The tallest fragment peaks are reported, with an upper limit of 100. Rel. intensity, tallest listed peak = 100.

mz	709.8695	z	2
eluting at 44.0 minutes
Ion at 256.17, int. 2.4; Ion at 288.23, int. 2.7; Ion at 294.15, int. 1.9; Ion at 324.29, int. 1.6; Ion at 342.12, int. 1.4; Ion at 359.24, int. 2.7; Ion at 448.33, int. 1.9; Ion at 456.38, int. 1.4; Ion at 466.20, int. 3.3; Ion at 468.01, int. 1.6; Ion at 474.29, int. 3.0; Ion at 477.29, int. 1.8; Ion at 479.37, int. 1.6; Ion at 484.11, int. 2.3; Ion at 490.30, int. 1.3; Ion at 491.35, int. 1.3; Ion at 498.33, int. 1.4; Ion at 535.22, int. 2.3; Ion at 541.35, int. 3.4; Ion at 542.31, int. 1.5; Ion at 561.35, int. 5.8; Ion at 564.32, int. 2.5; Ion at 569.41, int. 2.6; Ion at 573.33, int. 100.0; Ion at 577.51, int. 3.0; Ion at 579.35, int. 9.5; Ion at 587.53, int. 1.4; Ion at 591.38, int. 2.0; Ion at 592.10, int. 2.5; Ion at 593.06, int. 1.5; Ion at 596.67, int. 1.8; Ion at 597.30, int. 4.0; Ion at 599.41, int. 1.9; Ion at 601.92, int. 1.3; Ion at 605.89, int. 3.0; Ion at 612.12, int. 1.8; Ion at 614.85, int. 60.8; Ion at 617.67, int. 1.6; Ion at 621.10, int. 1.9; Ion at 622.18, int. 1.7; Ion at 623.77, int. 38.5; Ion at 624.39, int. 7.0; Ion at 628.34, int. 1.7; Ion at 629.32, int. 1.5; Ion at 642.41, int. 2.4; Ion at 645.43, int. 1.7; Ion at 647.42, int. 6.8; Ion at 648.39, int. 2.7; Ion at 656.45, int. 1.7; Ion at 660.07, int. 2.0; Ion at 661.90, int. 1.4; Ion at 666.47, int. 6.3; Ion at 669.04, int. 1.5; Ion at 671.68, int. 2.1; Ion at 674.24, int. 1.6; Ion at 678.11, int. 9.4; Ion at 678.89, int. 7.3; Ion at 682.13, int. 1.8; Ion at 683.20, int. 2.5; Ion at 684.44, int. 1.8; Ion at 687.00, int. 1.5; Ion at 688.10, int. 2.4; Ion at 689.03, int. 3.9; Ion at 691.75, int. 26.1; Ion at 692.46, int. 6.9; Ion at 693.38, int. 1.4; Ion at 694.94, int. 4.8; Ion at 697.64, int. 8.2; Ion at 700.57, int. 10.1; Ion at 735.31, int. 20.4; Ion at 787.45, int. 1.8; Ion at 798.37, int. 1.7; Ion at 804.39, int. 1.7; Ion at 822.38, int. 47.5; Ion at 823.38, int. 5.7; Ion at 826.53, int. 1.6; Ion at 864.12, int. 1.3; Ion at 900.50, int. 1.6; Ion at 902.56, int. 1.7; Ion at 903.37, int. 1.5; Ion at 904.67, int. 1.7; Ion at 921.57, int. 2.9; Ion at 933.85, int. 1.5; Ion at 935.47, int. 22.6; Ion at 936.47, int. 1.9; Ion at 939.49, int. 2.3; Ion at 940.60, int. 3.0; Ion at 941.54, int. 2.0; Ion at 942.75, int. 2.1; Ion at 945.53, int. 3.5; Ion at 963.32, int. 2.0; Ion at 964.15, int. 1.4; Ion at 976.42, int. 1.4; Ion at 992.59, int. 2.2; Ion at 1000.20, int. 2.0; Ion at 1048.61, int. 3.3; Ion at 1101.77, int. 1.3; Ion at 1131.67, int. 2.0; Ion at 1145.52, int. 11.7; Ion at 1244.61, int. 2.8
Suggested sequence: ATTPIISGGM[+15.9949]N[+0.9840]ALR
Reliability: very high, 99%
PTMs: oxidation on M10 and deamidation on N11 | Elemental formula: C59H103N17O21S | Cleavages seen: 11 of 13 | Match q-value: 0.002
What each peak is: 256.17 b3-H2O, 288.23 y2, 359.24 y3, 466.20 b5-H2O, 474.29 y4, 484.11 b5, 569.41 a6, 573.33 y11++, 579.35 b6-H2O, 597.30 b6, 614.85 y12-H2O++, 623.77 y12++, 666.47 b7-H2O, 678.11 y6, 700.57 precursor-H2O++, 735.31 y7, 822.38 y8, 823.38 y8 M+1, 935.47 y9, 936.47 y9 M+1, 945.53 b10, 1048.61 y10, 1131.67 b12, 1145.52 y11, 1244.61 b13

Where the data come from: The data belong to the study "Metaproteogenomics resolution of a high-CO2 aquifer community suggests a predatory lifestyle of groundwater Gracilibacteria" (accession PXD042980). Sample details: organism: groundwater microbial community; material: filtered groundwater biomass; setting: high-CO2 cold-water geyser groundwater; extract: SDS protein extract, in-gel tryptic digest. Cleaved with trypsin. The peptide ions were fragmented by CID; the mass spectrometer was LTQ Orbitrap Elite. MS2 resolution: low (0.5 m/z tolerance).